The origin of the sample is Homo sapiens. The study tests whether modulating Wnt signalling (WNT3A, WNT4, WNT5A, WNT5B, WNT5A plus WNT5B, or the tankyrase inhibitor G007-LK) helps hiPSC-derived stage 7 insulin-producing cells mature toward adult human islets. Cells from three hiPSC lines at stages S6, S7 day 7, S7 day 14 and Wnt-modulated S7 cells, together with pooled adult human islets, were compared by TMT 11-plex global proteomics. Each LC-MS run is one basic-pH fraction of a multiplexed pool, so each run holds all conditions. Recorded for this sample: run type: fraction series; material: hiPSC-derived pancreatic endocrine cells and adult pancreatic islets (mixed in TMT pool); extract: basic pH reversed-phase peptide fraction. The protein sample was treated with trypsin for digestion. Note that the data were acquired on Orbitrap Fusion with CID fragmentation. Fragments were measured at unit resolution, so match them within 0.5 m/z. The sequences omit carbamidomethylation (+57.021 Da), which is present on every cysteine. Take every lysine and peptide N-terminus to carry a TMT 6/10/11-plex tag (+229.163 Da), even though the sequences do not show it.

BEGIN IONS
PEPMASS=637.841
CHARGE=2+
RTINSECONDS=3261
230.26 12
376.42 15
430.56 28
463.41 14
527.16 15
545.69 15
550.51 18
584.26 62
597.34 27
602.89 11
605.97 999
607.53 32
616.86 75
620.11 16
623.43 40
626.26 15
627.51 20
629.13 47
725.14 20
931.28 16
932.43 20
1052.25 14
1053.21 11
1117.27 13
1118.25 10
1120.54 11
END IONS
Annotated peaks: 430.56 -> y6^2+
Hits:
  NAYM(+15.99)LVYR	fairly confident
Molecular formula: C55[13C]4H92N13[15N]O15S; Calculated mass: 1273.6692 Da; Bonds covered: 1 of 7; Source protein: Ubiquitin carboxyl-terminal hydrolase 48 (USP48, Q86UV5); Residues: 412-419; Taxon: Homo sapiens; Neutral mass: 1273.667 Da